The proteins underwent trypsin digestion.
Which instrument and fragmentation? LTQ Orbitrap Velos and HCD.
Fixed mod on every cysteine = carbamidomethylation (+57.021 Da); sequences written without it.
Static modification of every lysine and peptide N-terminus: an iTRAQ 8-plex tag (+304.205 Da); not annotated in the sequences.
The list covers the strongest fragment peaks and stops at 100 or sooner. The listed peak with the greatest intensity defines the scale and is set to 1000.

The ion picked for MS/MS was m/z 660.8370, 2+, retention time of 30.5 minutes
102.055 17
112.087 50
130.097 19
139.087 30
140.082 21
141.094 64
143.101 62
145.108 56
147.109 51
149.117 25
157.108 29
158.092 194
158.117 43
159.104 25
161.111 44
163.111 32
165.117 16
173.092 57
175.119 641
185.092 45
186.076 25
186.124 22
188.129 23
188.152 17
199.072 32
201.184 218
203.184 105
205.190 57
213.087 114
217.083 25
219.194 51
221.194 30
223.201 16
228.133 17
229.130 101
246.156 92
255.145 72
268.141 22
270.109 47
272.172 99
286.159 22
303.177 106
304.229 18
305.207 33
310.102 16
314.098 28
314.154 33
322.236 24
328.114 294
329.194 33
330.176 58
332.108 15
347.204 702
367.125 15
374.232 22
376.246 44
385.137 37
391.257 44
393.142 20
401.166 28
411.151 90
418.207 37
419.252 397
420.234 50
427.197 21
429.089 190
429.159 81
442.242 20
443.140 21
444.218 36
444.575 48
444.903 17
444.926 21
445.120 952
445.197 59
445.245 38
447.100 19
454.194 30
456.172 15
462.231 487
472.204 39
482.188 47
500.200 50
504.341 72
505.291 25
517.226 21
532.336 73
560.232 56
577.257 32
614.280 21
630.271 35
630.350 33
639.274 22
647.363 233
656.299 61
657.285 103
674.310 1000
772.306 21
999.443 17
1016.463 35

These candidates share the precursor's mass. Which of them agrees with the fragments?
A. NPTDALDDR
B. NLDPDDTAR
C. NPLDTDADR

Answer B: NLDPDDTAR. Count the b and y ions that match: 2 for A, 9 for B and 3 for C.

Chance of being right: 0.99
Peak identities: 112.087: R-NH3 immonium, 157.108: y1-H2O+, 158.092: y1-NH3+, 173.092: internal-TA, 175.119: y1+, 185.092: internal-DP-CO, 199.072: internal-DT-H2O, 213.087: internal-DP, 217.083: internal-DT, 229.130: y2-NH3+, 246.156: y2+, 305.207: whole tag, 314.098: internal-DDT-H2O, 328.114: internal-DPD, 329.194: y3-H2O+, 330.176: y3-NH3+, 332.108: internal-DDT, 347.204: y3+, 391.257: a1+, 419.252: b1+, 429.159: internal-PDDT, 443.140: internal-DPDD, 444.218: y4-H2O+, 462.231: y4+, 500.200: internal-PDDTA, 504.341: a2+, 532.336: b2+, 560.232: y5-NH3+, 577.257: y5+, 647.363: b3+, 656.299: y6-H2O+, 657.285: y6-NH3+, 674.310: y6+, 772.306: y7-NH3+